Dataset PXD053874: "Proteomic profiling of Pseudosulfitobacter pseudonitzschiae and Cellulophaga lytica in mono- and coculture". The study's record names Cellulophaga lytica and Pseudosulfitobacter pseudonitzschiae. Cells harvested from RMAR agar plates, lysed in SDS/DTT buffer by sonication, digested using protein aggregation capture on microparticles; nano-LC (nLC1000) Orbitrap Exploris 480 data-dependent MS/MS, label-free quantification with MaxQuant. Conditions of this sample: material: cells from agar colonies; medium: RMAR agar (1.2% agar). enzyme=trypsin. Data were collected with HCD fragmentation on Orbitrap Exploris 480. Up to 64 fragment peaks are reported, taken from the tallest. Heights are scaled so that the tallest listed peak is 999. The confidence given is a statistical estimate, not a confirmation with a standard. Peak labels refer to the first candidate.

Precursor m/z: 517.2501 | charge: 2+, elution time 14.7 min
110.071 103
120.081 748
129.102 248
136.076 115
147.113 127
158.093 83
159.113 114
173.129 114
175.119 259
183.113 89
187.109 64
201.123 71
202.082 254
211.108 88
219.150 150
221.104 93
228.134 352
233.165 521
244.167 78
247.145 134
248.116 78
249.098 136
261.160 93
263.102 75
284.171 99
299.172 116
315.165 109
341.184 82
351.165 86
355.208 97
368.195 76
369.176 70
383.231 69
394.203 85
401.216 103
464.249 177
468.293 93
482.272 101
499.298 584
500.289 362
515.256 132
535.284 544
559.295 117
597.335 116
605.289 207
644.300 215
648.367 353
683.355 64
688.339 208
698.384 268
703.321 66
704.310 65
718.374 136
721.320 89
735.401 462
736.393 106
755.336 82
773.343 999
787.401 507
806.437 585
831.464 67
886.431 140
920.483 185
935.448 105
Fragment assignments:
773.343,y6+
120.081,imm(F)
233.165,a2+
175.119,y1+
644.300,y5+
886.431,y7+
515.256,y4+
401.216,y3+
261.160,b2+
158.093,y1-NH3+
755.336,y6-H2O+
Putative IDs:
- FIEENPER (prob. 0.99)
Formula: C45H68N12O16; Backbone bonds with an ion: 6 of 7; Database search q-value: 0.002; Residues the ladder does not order: P6-E7
Probable second peptide in the scan: LNASIATTSR (2+), giving b2+ 228.134, b3+ 299.172, y4+ 464.249, y5+ 535.284, y6+ 648.367, y7+ 735.401, y8+ 806.437, y9+ 920.483